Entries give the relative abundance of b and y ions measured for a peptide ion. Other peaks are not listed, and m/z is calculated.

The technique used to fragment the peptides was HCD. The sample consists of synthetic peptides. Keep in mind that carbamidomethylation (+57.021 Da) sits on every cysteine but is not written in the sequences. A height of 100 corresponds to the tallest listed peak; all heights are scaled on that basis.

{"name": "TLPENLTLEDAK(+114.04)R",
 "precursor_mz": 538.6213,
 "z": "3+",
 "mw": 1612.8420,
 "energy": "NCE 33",
 "data": [[732.363, 100, "y5"], [946.495, 84, "y7"], [603.321, 75, "y4"], [700.362, 75, "y11++"], [845.448, 72, "y6"], [215.139, 53, "b2"], [1173.622, 39, "y9"], [488.294, 38, "y3"], [555.277, 30, "b5"], [1059.579, 20, "y8"], [175.119, 16, "y1"], [668.361, 16, "b6"], [417.257, 13, "y2"], [1302.665, 10, "y10"], [302.164, 4, "y4++"], [423.227, 4, "y6++"], [366.685, 3, "y5++"], [587.315, 3, "y9++"], [473.751, 2, "y7++"], [530.293, 2, "y8++"], [651.836, 2, "y10++"], [769.409, 2, "b7"], [244.651, 1, "y3++"]]}

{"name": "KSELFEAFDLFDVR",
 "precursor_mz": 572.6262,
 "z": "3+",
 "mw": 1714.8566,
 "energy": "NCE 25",
 "data": [[536.283, 100, "y4"], [764.394, 69, "y6"], [805.409, 69, "b7"], [274.187, 46, "y2"], [1067.504, 44, "b9"], [649.367, 41, "y5"], [389.214, 34, "y3"], [734.372, 34, "b6"], [605.329, 19, "b5"], [911.462, 18, "y7"], [458.261, 12, "b4"], [325.187, 10, "y5++"], [952.477, 10, "b8"], [456.235, 9, "y7++"], [534.256, 8, "b9++"], [367.690, 7, "b6++"], [403.208, 7, "b7++"], [1180.589, 7, "b10"], [268.645, 6, "y4++"], [982.499, 6, "y8"], [175.119, 5, "y1"], [345.177, 3, "b3"], [382.701, 3, "y6++"], [303.168, 2, "b5++"], [476.742, 2, "b8++"], [590.798, 1, "b10++"]]}

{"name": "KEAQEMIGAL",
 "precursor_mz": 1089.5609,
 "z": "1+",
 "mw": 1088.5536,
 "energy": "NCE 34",
 "data": [[717.324, 100, "b6"], [830.408, 92, "b7"], [586.283, 51, "b5"], [958.466, 34, "b9"], [457.241, 28, "b4"], [887.429, 22, "b8"], [258.145, 18, "b2"], [329.182, 15, "b3"], [373.245, 5, "y4"], [132.102, 3, "y1"], [260.160, 3, "y3"], [203.139, 2, "y2"]]}

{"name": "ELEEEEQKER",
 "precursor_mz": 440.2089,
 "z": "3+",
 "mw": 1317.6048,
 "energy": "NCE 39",
 "data": [[175.119, 100, "y1"], [432.257, 89, "y3"], [304.162, 80, "y2"], [560.315, 66, "y4"], [689.358, 55, "y5"], [818.400, 41, "y6"], [947.443, 11, "y7"], [409.704, 10, "y6++"], [474.225, 6, "y7++"], [243.134, 3, "b2"], [280.661, 3, "y4++"], [345.182, 2, "y5++"], [538.746, 2, "y8++"], [1076.485, 2, "y8"]]}

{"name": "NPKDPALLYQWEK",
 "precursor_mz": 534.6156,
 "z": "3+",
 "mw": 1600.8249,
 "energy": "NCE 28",
 "data": [[753.357, 100, "y5"], [736.399, 81, "b7"], [623.315, 76, "b6"], [866.441, 51, "y6"], [590.293, 29, "y4"], [462.235, 23, "y3"], [849.483, 15, "b8"], [455.225, 13, "b4"], [979.525, 13, "y7"], [377.182, 12, "y5++"], [433.724, 11, "y6++"], [368.703, 10, "b7++"], [552.278, 9, "b5"], [147.113, 8, "y1"], [312.161, 7, "b6++"], [744.398, 5, "y12++"], [276.155, 4, "y2"], [276.642, 4, "b5++"], [425.245, 4, "b8++"], [212.103, 3, "b2"], [340.198, 3, "b3"], [490.266, 3, "y7++"], [506.777, 2, "b9++"], [525.785, 2, "y8++"], [695.872, 1, "y11++"], [1012.546, 1, "b9"]]}

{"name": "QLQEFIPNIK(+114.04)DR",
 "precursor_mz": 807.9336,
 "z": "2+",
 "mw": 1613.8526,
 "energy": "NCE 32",
 "data": [[856.456, 100, "b7"], [969.548, 19, "y7"], [1116.616, 19, "y8"], [1245.659, 16, "y9"], [1373.717, 13, "y10"], [175.119, 6, "y1"], [242.150, 6, "b2"], [370.208, 5, "b3"], [532.284, 4, "y3"], [646.320, 4, "b5"], [499.251, 3, "b4"], [759.404, 3, "b6"], [645.368, 2, "y4"], [290.146, 1, "y2"]]}

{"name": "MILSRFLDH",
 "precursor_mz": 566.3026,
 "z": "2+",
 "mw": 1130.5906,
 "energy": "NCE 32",
 "data": [[887.473, 100, "y7"], [774.389, 26, "y6"], [976.528, 26, "b8"], [156.077, 25, "y1"], [1000.557, 20, "y8"], [245.132, 12, "b2"], [271.104, 8, "y2"], [387.698, 8, "y6++"], [444.240, 7, "y7++"], [500.782, 4, "y8++"], [861.502, 4, "b7"], [601.349, 3, "b5"], [748.417, 2, "b6"]]}

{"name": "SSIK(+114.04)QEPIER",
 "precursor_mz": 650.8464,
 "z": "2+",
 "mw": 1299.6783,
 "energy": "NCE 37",
 "data": [[514.298, 100, "y4"], [771.400, 97, "y6"], [1013.537, 72, "y7"], [643.341, 63, "y5"], [175.119, 43, "y1"], [304.162, 19, "y2"], [507.272, 10, "y7++"], [1126.621, 10, "y8"], [563.814, 9, "y8++"], [175.071, 8, "b2"], [442.727, 7, "b7++"]]}

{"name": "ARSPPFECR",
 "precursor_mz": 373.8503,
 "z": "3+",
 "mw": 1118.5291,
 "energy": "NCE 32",
 "data": [[315.178, 100, "b3"], [464.192, 57, "y3"], [335.150, 52, "y2"], [611.261, 46, "y4"], [175.119, 26, "y1"], [228.146, 20, "b2"], [412.230, 17, "b4"], [708.313, 16, "y5"], [158.092, 13, "b3++"], [206.619, 8, "b4++"], [656.352, 5, "b6"], [255.145, 2, "b5++"]]}

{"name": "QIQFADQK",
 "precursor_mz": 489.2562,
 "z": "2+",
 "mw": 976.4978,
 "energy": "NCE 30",
 "data": [[608.304, 100, "y5"], [275.171, 82, "y2"], [461.235, 71, "y4"], [736.362, 57, "y6"], [390.198, 42, "y3"], [147.113, 39, "y1"], [849.446, 32, "y7"], [242.150, 27, "b2"], [370.208, 8, "b3"], [368.685, 4, "y6++"], [588.314, 2, "b5"], [517.277, 1, "b4"]]}

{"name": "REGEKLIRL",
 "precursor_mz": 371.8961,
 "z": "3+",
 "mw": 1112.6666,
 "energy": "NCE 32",
 "data": [[401.287, 100, "y3"], [514.371, 73, "y4"], [472.215, 48, "b4"], [288.203, 39, "y2"], [600.310, 31, "b5"], [343.172, 22, "b3"], [357.201, 10, "b6++"], [286.151, 9, "b2"], [642.466, 7, "y5"], [132.102, 3, "y1"], [257.689, 2, "y4++"], [713.394, 2, "b6"], [321.737, 1, "y5++"], [413.743, 1, "b7++"]]}